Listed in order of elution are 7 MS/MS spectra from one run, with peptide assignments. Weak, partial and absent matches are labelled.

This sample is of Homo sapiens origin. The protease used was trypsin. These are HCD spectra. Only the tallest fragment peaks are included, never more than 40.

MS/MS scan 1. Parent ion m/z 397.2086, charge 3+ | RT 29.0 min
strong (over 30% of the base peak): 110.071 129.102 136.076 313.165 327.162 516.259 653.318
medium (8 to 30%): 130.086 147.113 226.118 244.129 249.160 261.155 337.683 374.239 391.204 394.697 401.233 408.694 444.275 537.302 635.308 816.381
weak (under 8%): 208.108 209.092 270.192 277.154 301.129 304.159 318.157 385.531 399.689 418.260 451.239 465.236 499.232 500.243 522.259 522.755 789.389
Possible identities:
  RLMN(deam)HYINK (0.99)
Mods: deamidation on N4; Calculated monoisotopic mass: 1188.6074 Da; Cleavages seen: 7 of 8; Measured neutral mass: 1188.604 Da; Order not fixed by the main ion series: R1-L2
Assigned peaks: H immonium 110.071, y1-18 129.102, y1-17 130.086, Y immonium 136.076, y1 147.113, y2-17 244.129, internal-YI-28 249.160, y2 261.155, b2 270.192, internal-YI 277.154, internal-HY 301.129, b5-18^2 318.157, b5^2 327.162, y5^2 337.683, y3 374.239, p-18^3 391.204, b6-18^2 399.689, b3 401.233, b6^2 408.694, b7^2 465.236, b4-17 499.232, b4 516.259, b8^2 522.259, y4 537.302, b5-18 635.308, b5 653.318, y6 789.389, b6 816.381

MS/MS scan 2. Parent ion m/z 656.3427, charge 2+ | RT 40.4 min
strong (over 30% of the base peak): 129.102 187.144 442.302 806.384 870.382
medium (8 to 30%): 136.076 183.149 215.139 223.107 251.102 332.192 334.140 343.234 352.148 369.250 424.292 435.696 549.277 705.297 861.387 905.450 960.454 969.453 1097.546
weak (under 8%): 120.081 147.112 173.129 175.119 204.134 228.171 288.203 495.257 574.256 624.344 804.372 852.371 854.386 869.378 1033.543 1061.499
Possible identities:
  TIKVPM(ox)MYGAGK (0.50)
  TIKVPMM(ox)YGAGK (0.50)
The peaks do not settle the modification site.
Measured neutral mass: 1310.671 Da
Assigned peaks (top candidate): y1-18 129.102, Y immonium 136.076, y1 147.112, a2 187.144, y2 204.134, b2 215.139, internal-KV 228.171, y4 332.192, b3 343.234, b4-18 424.292, y8^2 435.696, b4 442.302, y5 495.257, y10^2 549.277, p-64^2 624.344, y8-64 806.384, y8 870.382, y9-64 905.450, y9 969.453, y10-64 1033.543, y10 1097.546

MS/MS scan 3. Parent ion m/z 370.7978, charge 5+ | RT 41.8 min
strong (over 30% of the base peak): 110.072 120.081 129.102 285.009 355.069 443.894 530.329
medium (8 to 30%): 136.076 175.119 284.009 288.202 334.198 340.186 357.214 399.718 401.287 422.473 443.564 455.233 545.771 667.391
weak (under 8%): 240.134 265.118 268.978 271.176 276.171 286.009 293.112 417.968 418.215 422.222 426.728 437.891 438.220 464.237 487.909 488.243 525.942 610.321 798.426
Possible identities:
  FKLDQKYEMHELLR (0.99)
Mods: none; Calculated monoisotopic mass: 1848.9556 Da; Cleavages seen: 10 of 13; Measured neutral mass: 1848.953 Da; Order not fixed by the main ion series: F1-K2, D4-K6
Assigned peaks: H immonium 110.072, F immonium 120.081, Y immonium 136.076, y1 175.119, internal-YE-28 265.118, y2-17 271.176, b2 276.171, y2 288.202, internal-YE 293.112, y5^2 334.198, internal-KLD 357.214, y6^2 399.718, y3 401.287, y7-18^2 455.233, y7^2 464.237, y11^3 487.909, y11^3 13C 488.243, y4 530.329, y8^2 545.771, y5 667.391, y6 798.426

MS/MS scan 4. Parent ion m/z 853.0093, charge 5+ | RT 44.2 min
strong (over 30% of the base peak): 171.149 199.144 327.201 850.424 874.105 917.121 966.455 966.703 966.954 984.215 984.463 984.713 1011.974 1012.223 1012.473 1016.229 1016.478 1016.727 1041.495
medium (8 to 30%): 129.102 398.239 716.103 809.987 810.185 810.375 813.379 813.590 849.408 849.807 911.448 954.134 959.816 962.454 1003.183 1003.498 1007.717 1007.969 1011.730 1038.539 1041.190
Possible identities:
  VVQAPKEEEEDEQEASEEKASEEEKAWLMASRQQLAK selected as M+1 (0.60)
  another sequence or form (0.40)
Measured neutral mass: 4260.010 Da (M+1 peak)
Assigned peaks: y1-18 129.102, a2 171.149, b2 199.144, b3 327.201, b4 398.239, p-17^5 849.408, y22^3 850.424, y23^3 874.105, y24^3 917.121, y25^3 959.816, y18^2 1038.539

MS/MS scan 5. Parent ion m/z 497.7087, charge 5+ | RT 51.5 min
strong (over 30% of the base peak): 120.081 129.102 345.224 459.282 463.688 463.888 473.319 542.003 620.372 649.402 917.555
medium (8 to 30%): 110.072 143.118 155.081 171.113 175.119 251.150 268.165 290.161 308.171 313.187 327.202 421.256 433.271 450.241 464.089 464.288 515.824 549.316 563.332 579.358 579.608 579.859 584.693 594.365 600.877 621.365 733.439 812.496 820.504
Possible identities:
  GLHLQALKPTKPGLLPSLFKGLR (0.99)
Mods: none; Calculated monoisotopic mass: 2483.5104 Da; Cleavages seen: 15 of 22; Measured neutral mass: 2483.507 Da; Order not fixed by the main ion series: G1-L2, A6-L7, P9-K11, G13-L14, L18-F19, G21-L22
Assigned peaks: H immonium 110.072, F immonium 120.081, a2 143.118, internal-PG 155.081, b2 171.113, y1 175.119, internal-LH 251.150, internal-PGL 268.165, b3-18 290.161, b3 308.171, internal-LQA 313.187, internal-KPT 327.202, y3 345.224, b4 421.256, y12^3 433.271, y8^2 459.282, y21^5 463.688, y21^5 13C 463.888, y21^5 13C2 464.089, y21^5 13C3 464.288, y4 473.319, y9^2 515.824, y15^3 542.003, b5 549.316, b17^3 584.693, b11^2 594.365, y11^2 600.877, y12^2 649.402, b7 733.439, y15^2 812.496, y7 820.504, y8 917.555

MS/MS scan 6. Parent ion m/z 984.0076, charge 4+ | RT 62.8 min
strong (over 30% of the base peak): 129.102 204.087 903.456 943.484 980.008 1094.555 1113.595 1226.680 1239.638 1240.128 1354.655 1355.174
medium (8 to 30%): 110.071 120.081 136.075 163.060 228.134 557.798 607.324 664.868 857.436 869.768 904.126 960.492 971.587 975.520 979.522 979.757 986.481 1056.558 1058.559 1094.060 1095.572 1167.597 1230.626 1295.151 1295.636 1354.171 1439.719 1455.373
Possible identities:
  ETLSRNLELGLTQGSFAFIHKDFDVKETFFN(deam)LSK (0.90)
Mods: deamidation on N31; Calculated monoisotopic mass: 3931.9996 Da; Cleavages seen: 12 of 33; Measured neutral mass: 3932.001 Da; Order not fixed by the main ion series: E1-E8, T12-Q13, G14-S15, F18-D24, T28-K34
Assigned peaks: H immonium 110.071, F immonium 120.081, y1-18 129.102, internal-NL 228.134, y9^2 557.798, y10^2 607.324, y7 857.436, b8 943.484, p-18^4 979.522, p-17^4 979.757, p-17^4 13C 980.008, y8 986.481, b9 1056.558, y17^2 1058.559, y18^2 1094.060, y18^2 13C 1094.555, b10-18 1095.572, b10 1113.595, y19^2 1167.597, b11 1226.680, y21-18^2 1230.626, y21^2 1239.638, y22-17^2 1295.151, y23^2 1354.171

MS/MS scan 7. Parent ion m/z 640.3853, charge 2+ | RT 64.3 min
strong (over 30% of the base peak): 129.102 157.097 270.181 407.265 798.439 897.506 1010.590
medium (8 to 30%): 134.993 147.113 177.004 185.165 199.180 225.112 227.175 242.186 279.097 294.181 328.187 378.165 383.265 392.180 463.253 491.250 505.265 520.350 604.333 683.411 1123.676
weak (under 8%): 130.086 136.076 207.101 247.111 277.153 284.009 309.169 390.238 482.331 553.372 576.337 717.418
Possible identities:
  (carb)-LILVDYILFK (0.99)
Mods: carbamylation on the N-terminus; Calculated monoisotopic mass: 1278.7588 Da; Cleavages seen: 9 of 9; Measured neutral mass: 1278.756 Da; Order not fixed by the main ion series: none
Assigned peaks: a1 129.102, y1-17 130.086, Y immonium 136.076, y1 147.113, b1 157.097, internal-IL-28 199.180, internal-IL 227.175, a2 242.186, b2 270.181, y2-17 277.153, internal-DY 279.097, y2 294.181, internal-LVD 328.187, internal-VDY 378.165, b3 383.265, y3-17 390.238, internal-DYI 392.180, y3 407.265, b4 482.331, internal-LVDY 491.250, internal-DYIL 505.265, y4 520.350, y5 683.411, y6 798.439, y7 897.506, y8 1010.590, y9 1123.676